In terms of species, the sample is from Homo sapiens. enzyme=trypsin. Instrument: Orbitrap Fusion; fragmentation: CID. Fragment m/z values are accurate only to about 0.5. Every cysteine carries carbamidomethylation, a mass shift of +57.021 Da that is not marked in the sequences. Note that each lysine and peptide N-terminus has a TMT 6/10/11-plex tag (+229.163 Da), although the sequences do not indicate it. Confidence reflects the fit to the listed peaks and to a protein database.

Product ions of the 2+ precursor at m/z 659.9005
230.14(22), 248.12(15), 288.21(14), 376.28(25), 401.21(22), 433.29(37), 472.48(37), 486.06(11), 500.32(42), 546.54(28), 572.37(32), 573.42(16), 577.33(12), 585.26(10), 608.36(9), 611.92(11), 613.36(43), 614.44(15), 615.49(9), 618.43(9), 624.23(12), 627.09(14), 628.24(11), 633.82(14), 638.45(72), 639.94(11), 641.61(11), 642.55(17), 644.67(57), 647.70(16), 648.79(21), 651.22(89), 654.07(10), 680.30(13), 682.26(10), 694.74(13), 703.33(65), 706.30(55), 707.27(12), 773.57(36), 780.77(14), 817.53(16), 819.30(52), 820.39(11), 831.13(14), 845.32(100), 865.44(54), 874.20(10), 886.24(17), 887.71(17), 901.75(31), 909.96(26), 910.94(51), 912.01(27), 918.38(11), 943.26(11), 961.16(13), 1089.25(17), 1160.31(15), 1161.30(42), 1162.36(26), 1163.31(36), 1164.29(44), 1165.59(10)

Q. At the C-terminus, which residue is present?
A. Lysine, i.e. K.

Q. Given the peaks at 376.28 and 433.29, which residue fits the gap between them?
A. A difference of 57.01 is observed; it matches glycine (G), residue mass 57.02.

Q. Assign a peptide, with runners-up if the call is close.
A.
  GNVICLGK [99%]

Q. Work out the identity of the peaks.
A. [(376.28, "y1"), (401.21, "b2"), (433.29, "y2"), (500.32, "b3"), (613.36, "b4"), (614.44, "b4 isotope"), (651.22, "prec-H2O++"), (706.30, "y4"), (707.27, "y4 isotope"), (819.30, "y5"), (820.39, "y5 isotope")]